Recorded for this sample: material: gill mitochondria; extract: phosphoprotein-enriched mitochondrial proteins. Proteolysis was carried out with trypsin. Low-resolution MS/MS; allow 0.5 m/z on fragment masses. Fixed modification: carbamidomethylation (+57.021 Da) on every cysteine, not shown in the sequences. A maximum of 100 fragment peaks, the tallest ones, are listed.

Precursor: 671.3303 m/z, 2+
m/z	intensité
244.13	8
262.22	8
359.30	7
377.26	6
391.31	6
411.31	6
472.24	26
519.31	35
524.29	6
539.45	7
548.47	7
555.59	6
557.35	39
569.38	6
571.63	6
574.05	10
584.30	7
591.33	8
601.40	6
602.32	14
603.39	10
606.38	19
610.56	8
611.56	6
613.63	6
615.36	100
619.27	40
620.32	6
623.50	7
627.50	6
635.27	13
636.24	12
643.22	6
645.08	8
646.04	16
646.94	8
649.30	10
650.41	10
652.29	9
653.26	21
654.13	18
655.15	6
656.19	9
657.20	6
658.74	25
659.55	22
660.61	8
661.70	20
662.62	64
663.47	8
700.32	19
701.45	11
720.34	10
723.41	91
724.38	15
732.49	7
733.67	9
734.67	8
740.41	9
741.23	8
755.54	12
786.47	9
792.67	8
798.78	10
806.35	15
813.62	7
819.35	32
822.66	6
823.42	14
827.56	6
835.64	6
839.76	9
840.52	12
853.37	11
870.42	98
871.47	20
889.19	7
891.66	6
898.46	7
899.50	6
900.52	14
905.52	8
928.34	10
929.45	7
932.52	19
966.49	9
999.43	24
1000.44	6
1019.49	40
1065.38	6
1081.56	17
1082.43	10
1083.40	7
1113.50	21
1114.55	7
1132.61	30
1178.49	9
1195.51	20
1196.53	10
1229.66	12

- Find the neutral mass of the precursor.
  1340.646 Da, where the mass equals 2 times (m/z − 1.00728).

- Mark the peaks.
  m/z 359.30: y3
m/z 519.31: y4
m/z 723.41: y6
m/z 870.42: y7
m/z 999.43: y8
m/z 1113.50: y9
m/z 557.35: y9++
m/z 472.24: b4
m/z 619.27: b5
m/z 823.42: b7
m/z 1195.51: b10
m/z 649.30: y5-NH3
m/z 853.37: y7-NH3
m/z 602.32: b5-NH3
m/z 806.35: b7-NH3
m/z 1065.38: b9-NH3
m/z 1178.49: b10-NH3
m/z 662.62: precursor-H2O++
m/z 620.32: b5 isotope
m/z 724.38: y6 isotope
m/z 871.47: y7 isotope
m/z 1000.44: y8 isotope
m/z 1114.55: y9 isotope
m/z 1196.53: b10 isotope

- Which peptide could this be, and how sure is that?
  #1 DLNEFGFCVLK (firm)

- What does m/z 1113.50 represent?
  Peak m/z 1113.50 -> y9: the last 9 residues (NEFGFCVLK), charge 1+.

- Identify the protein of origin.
  Transmembrane protein 63B (CGI_10019444, K1R6C7), residues 92 to 102; it is shared, with other genes numbering 2.